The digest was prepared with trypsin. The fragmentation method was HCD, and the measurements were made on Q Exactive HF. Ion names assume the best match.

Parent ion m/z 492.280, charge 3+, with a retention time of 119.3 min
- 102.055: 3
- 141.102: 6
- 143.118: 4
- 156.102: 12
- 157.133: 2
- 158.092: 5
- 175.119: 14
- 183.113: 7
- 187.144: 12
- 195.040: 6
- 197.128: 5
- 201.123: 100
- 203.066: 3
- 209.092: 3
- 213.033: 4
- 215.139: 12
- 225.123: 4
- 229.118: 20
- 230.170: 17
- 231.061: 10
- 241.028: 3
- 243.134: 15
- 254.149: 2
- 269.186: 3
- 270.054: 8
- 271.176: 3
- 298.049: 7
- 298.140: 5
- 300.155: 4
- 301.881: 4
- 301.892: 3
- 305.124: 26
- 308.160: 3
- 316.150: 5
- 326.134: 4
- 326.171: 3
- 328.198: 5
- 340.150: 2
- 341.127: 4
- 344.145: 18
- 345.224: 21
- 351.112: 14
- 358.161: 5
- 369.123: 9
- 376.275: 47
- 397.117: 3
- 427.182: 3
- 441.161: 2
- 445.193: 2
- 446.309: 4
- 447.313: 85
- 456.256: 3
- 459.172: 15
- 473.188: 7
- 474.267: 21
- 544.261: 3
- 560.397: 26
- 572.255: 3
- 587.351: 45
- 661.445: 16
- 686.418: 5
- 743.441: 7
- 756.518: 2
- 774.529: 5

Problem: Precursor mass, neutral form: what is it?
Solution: Multiplying (m/z − 1.00728) by 3 gives a neutral mass of 1473.818 Da.

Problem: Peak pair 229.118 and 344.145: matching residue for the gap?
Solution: The residue matching the gap of 115.027 is aspartate (D), residue mass 115.027.

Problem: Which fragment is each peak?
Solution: a2 201.123 | y2 447.313 | y1 376.275 | y3 560.397 | b2 229.118 | b3 344.145 | whole tag 230.170 | y4 661.445 | LE internal 243.134 | b4 459.172 | LT-CO internal 187.144 | LT internal 215.139 | DD internal 231.061 | DDLE internal 473.188 | y5 774.529 | DLE internal 358.161 | a3 316.150 | LT-H2O internal 197.128 | LE-H2O internal 225.123 | b3-H2O 326.134 | immonium E 102.055 | DD-CO internal 203.066 | b5 572.255 | a5 544.261 | b4-H2O 441.161 | DLE-H2O internal 340.150 | y5-H2O 756.518

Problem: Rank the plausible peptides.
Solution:
1. DIDDLELTLAK(+229.16) (confidence 0.99)

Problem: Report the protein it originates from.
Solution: Myosin-2 (Myh2, G3UW82), residues 960 to 970 (other genes whose proteins hold it: 7).

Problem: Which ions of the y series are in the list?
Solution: y1, y2, y3, y4 and y5.

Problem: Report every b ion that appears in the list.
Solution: b2, b3, b4 and b5.

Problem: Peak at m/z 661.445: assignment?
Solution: What appears at m/z 661.445 is y4, namely the last 4 residues (TLAK), charge 1+.